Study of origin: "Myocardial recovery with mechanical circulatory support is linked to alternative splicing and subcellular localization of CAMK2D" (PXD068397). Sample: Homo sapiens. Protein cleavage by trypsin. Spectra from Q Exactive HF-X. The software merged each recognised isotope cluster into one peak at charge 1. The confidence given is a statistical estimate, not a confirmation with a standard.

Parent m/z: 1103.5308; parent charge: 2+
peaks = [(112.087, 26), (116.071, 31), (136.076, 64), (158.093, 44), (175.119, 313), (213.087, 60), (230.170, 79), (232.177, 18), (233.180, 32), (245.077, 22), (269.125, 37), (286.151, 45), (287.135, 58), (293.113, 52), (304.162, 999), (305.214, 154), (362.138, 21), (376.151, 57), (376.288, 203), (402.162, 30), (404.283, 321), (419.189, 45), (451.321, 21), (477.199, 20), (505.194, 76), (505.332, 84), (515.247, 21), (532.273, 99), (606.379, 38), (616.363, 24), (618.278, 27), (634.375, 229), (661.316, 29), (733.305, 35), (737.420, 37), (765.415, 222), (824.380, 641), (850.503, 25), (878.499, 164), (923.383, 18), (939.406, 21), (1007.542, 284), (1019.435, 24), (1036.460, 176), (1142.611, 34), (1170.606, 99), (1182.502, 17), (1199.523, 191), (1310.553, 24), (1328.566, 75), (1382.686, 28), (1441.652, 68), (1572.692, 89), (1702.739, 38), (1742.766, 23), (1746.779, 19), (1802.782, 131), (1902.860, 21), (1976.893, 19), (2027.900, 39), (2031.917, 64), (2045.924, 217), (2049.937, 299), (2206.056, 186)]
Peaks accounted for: 112.087 imm. R-NH3; 136.076 imm. Y; 158.093 y1-NH3; 175.119 y1; 213.087 int(PD); 245.077 int(DE); 286.151 y2-H2O; 287.135 y2-NH3; 293.113 int(EY); 304.162 y2; 305.214 tag ion; 362.138 int(TEM); 376.151 int(YPD); 376.288 a1; 402.162 y3-NH3; 404.283 b1; 419.189 y3; 505.194 int(EYPD); 505.332 b2; 515.247 y4-NH3; 532.273 y4; 606.379 a3; 616.363 b3-H2O; 618.278 int(PDYEL); 634.375 b3; 661.316 y5; 733.305 int(PDYELD); 737.420 a4; 765.415 b4; 824.380 y6; 850.503 a5; 878.499 b5; 939.406 y7; 1007.542 b6; 1019.435 y8-NH3; 1036.460 y8; 1142.611 a7; 1170.606 b7; 1182.502 y9-NH3; 1199.523 y9; 1310.553 y10-H2O; 1328.566 y10; 1382.686 b9; 1441.652 y11; 1572.692 y12; 1802.782 y14; 2206.056 precursor
Potential peptides:
#1 [TMTpro]-VTEMLEYPDYELDER (99%)
Calculated monoisotopic mass: 2205.0472 Da | Explained intensity: 85% | Cleavages seen: 14 of 14 | Taxon: Homo sapiens | Order taken from the database: none